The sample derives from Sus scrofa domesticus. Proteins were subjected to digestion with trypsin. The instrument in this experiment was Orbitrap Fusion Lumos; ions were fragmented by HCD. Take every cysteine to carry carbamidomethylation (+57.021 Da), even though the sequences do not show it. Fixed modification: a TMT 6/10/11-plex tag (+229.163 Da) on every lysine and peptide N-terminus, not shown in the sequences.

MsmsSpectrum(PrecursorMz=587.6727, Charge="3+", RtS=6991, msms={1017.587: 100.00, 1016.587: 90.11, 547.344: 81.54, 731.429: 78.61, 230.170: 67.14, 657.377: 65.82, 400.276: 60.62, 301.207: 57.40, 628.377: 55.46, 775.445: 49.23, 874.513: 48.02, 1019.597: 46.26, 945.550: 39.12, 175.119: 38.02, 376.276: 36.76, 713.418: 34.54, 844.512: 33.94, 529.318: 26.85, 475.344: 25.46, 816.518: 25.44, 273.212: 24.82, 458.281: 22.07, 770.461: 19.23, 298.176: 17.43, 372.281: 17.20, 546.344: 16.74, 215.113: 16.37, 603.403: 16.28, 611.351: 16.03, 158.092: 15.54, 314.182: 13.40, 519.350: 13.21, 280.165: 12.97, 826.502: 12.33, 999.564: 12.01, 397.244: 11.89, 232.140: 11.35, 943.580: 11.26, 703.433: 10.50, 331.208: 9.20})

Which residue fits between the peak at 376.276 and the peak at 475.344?
The two peaks differ by 99.068; this matches valine (V), residue mass 99.068.

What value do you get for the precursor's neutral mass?
Neutral mass = 3 × (m/z − 1.00728) = 1759.996 Da.

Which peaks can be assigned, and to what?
{"cleaved tag": 230.170, "b4": 657.377, "y1": 376.276, "b3": 529.318, "y2": 475.344, "b2": 458.281, "b5": 770.461, "y3": 603.403}

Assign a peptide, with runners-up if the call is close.
VEAQLQEMQVK (high, 99%)

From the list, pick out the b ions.
b2, b3, b4 and b5.

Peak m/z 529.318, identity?
m/z 529.318 is identified as b3, representing the first 3 residues (VEA), charge 1+.

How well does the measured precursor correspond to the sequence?
From the calculated m/z, 587.6709, an error of +3.1 ppm follows.

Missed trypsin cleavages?
None.